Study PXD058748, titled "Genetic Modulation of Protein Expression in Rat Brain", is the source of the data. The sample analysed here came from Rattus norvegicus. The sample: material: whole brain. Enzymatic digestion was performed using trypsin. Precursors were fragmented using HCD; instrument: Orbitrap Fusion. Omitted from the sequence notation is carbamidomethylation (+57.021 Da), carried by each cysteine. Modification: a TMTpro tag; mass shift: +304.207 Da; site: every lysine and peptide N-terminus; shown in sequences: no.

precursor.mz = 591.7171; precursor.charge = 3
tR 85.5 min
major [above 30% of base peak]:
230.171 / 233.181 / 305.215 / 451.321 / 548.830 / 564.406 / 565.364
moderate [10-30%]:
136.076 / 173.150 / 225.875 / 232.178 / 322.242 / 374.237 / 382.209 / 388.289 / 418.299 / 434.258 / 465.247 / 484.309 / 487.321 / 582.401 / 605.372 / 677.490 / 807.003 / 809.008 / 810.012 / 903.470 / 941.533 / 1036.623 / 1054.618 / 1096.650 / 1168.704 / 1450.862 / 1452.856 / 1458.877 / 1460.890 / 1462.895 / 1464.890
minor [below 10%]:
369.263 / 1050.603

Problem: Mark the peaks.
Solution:
451.32 y1
564.41 y2
677.49 y3
1036.62 y6
369.26 b1++
484.31 b3++
1096.65 b4
548.83 b4++
605.37 b5++
305.22 intact tag

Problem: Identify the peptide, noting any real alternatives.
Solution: KTEELLK - firm, 99%

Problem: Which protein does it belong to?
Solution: Hamartin (Tsc1, Q9Z136), residues 623 to 629.